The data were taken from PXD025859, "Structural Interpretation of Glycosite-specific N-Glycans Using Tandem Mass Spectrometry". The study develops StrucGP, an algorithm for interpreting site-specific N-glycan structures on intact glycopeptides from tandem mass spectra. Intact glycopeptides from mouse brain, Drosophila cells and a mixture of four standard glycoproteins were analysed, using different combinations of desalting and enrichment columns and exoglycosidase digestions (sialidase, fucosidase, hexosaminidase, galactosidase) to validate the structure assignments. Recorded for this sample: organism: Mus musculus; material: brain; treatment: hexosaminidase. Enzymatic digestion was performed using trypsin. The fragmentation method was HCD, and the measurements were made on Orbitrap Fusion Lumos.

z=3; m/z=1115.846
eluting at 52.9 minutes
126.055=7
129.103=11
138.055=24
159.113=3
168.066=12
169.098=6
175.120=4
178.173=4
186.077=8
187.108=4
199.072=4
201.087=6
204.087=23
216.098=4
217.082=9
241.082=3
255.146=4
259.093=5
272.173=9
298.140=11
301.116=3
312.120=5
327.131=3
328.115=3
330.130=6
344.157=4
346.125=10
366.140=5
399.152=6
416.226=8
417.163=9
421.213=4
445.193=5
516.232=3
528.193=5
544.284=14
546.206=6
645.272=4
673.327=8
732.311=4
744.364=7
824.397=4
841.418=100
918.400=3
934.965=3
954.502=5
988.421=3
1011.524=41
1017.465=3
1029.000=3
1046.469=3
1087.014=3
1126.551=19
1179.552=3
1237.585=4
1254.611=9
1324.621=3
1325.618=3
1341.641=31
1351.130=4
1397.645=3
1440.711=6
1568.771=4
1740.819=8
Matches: {"VSEEAESQQWDTSKGDQVSQN(+0.98)GLPAEQGSPR": 0.99}
Modifications: deamidation on N21
Bond coverage: 23 of 30
Source protein: Spectrin beta chain, non-erythrocytic 1 (Sptbn1, Q62261)
Location: 2109-2139
Species: Mus musculus
Stretches of unproven order: V1-S2, W10-D11, T12-S13, G15-D16, G28-S29
Ion assignments: a2 = 159.113, b2-18 = 169.098, y1 = 175.120, b2 = 187.108, int(SE-18) = 199.072, int(EA) = 201.087, int(SQ) = 216.098, int(SE) = 217.082, int(EE-18) = 241.082, y2-17 = 255.146, int(EE) = 259.093, y2 = 272.173, b3-18 = 298.140, int(GDQ) = 301.116, int(EEA-18) = 312.120, int(SEE-18) = 328.115, int(EEA) = 330.130, int(SQQ) = 344.157, int(SEE) = 346.125, y4 = 416.226, int(SEEA) = 417.163, y8(2+) = 421.213, b4 = 445.193, b5 = 516.232, y5 = 544.284, b6 = 645.272, y6 = 673.327, b7 = 732.311, y7 = 744.364, y8-17 = 824.397, y8 = 841.418, y18(2+) = 934.965, y9 = 954.502, b9 = 988.421, y10 = 1011.524, y20(2+) = 1029.000, b19(2+) = 1046.469, y11 = 1126.551, y22(2+) = 1179.552, y12-17 = 1237.585, y12 = 1254.611, y13-17 = 1324.621, y13-17+i = 1325.618, y13 = 1341.641, y25(2+) = 1351.130, y14 = 1440.711, y15 = 1568.771, y17 = 1740.819